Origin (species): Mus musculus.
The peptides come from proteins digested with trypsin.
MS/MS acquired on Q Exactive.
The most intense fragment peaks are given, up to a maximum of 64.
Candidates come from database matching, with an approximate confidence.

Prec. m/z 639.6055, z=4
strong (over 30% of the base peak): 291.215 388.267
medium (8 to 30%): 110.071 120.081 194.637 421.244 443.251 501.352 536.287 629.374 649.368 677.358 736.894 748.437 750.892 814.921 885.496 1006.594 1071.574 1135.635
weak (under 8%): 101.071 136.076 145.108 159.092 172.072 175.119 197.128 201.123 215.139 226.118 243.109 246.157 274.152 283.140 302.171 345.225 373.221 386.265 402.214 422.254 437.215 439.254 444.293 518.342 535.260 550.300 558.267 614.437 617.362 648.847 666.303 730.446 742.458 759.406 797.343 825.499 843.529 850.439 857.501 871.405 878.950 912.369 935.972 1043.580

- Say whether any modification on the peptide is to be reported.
  Reportable modification: yes; an iTRAQ 4-plex tag on the N-terminus and an iTRAQ 4-plex tag on K20.

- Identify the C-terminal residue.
  K, lysine.

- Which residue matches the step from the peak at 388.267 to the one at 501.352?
  With a residue mass of 113.084, leucine or isoleucine (L/I) matches the gap of 113.085.

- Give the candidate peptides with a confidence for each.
  [+144.1021]-DLYLVHWPQGFQAGNALLPK[+144.1021]
Certainty: 99%
Other contenders: none found

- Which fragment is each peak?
  101.071: Imm-Q
110.071: Imm-H
120.081: Imm-F
136.076: Imm-Y
145.108: cleaved tag
159.092: Imm-W
172.072: internal GN
194.637: y2^2
226.118: internal PQ
243.109: internal AGN
283.140: internal PQG
291.215: y1
345.225: a2
373.221: b2
388.267: y2
443.251: b6^2
501.352: y3
536.287: b3
558.267: internal PQGFQ
614.437: y4
648.847: b9^2
649.368: b4
677.358: b10^2
748.437: b5
750.892: b11^2
814.921: b12^2
850.439: b13^2
857.501: a6
878.950: b14^2
885.496: b6
935.972: b15^2
1043.580: a7
1071.574: b7

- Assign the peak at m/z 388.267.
  m/z 388.267 is labelled y2, which refers to the last 2 residues (PK), charge 1+.

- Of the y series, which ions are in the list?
  y1, y2, y3 and y4.

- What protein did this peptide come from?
  Aldo-keto reductase family 1 member B7 (Akr1b7, P21300), residues 106 to 125.

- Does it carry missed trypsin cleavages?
  Missed sites: 0.